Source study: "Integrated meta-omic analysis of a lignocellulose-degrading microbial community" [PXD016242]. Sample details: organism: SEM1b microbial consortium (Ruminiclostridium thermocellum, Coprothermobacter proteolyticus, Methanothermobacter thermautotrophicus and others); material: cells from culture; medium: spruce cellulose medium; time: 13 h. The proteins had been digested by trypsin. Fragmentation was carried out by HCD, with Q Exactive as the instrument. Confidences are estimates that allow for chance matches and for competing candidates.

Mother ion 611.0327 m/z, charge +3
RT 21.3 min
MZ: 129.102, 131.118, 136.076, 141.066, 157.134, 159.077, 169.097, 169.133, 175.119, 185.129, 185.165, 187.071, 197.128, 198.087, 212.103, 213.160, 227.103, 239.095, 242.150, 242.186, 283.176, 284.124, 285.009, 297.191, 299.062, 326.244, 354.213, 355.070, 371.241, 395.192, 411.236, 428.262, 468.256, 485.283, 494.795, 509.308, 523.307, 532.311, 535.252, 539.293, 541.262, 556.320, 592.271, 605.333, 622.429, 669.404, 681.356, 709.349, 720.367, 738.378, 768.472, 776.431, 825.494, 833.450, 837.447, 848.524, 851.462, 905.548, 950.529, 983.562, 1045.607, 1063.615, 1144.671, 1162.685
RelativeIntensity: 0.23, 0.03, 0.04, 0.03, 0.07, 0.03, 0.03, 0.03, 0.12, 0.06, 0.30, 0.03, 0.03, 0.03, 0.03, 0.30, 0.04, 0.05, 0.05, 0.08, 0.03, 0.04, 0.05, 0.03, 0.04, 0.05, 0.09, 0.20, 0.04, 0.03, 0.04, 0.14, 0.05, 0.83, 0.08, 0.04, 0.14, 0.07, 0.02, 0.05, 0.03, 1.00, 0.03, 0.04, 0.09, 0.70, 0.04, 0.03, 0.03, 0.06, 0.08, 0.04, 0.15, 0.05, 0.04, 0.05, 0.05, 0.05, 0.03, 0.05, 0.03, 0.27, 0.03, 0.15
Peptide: VLLKPAPEGTGVIAGGPVR, 0.99
PTMs: none
Monoisotopic mass: 1830.0727 Da
Error: +1.9 ppm
Share of listed intensity explained: 83%
Residues whose order the peaks leave open: V1-L2, K4-A6, P7-E8, P17-V18
Annotated peaks: 141.066 = GT-H2O internal, 157.134 = IA-CO internal, 159.077 = GT internal, 169.097 = PA internal, 169.133 = PV-CO internal, 175.119 = y1, 185.129 = IA internal, 185.165 = a2, 187.071 = EG internal, 197.128 = PV internal, 212.103 = GGP internal, 213.160 = b2, 227.103 = PE internal, 242.150 = IAG internal, 242.186 = LK internal, 284.124 = PEG internal, 297.191 = KPA internal, 326.244 = b3, 354.213 = y3-NH3, 371.241 = y3, 395.192 = PAPE internal, 411.236 = y4-NH3, 428.262 = y4, 468.256 = y5-NH3, 485.283 = y5, 494.795 = b10-H2O++, 523.307 = b11-H2O++, 532.311 = b11++, 539.293 = y6-NH3, 541.262 = PEGTGV internal, 556.320 = y6, 605.333 = y13++, 622.429 = b6, 669.404 = y7, 768.472 = y8, 825.494 = y9, 848.524 = b8, 905.548 = b9, 983.562 = y11, 1045.607 = b11-H2O, 1063.615 = b11, 1144.671 = b12-H2O, 1162.685 = b12